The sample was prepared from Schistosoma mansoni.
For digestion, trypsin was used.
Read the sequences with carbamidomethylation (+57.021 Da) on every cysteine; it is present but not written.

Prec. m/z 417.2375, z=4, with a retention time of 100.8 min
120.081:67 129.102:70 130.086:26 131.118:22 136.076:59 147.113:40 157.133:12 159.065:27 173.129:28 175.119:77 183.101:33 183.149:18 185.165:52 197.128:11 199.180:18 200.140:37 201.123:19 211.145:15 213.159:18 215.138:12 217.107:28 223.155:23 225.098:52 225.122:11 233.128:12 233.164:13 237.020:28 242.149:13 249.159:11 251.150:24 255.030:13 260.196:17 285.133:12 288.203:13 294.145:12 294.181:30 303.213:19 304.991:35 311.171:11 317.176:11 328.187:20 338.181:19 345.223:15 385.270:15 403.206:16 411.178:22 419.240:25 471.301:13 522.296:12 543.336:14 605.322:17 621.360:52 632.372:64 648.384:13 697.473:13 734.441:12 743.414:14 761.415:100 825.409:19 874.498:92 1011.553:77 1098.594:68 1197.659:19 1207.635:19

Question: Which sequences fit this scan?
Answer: LQNIVSHLESELKR
Certainty: 99%
Also possible: n/a

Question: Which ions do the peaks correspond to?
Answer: y1 = 175.119 | y3-NH3++ = 200.140 | b2-NH3 = 225.122 | b2 = 242.149 | y2 = 303.213 | b3-H2O = 338.181 | y5 = 632.372 | y6 = 761.415 | y7 = 874.498 | y8 = 1011.553 | y9 = 1098.594 | y10 = 1197.659

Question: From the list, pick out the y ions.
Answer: y1, y2, y5, y6, y7, y8, y9 and y10.